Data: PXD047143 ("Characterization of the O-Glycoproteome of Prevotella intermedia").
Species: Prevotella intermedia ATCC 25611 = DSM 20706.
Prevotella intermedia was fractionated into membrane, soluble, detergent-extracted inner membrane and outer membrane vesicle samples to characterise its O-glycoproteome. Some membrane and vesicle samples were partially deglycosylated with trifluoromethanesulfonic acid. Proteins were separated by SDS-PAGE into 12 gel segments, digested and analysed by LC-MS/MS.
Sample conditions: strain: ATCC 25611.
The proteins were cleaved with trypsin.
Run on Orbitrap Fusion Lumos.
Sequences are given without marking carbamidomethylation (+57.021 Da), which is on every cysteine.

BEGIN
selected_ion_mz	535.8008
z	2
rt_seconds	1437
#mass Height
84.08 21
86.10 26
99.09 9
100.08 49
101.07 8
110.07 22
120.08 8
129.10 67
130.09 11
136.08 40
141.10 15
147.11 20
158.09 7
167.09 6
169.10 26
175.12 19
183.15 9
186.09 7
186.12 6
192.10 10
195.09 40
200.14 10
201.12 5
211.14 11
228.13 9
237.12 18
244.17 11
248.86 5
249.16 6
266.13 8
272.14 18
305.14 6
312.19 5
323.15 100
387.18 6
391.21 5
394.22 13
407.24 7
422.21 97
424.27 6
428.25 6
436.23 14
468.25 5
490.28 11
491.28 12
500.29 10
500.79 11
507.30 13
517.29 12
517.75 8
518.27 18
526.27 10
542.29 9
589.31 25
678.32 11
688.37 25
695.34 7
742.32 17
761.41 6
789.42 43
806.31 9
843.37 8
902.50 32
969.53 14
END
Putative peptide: APLTVSQQAR - 99%
Mods: none
Formula: C45H79N15O15
Calculated monoisotopic mass: 1069.5880 Da
Mass error: -0.9 ppm
Bond coverage: 6 of 9
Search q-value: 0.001
Neutral mass: 1069.587 Da
Peak labels:
imm. L/I 86.10
imm. Q 101.07
a2 141.10
y1-NH3 158.09
b2 169.10
y1 175.12
int. PLT 312.19
y9-H2O++ 491.28
y9++ 500.29
y9++ M+1 500.79
y5 589.31
y6 688.37
y7 789.42
y8 902.50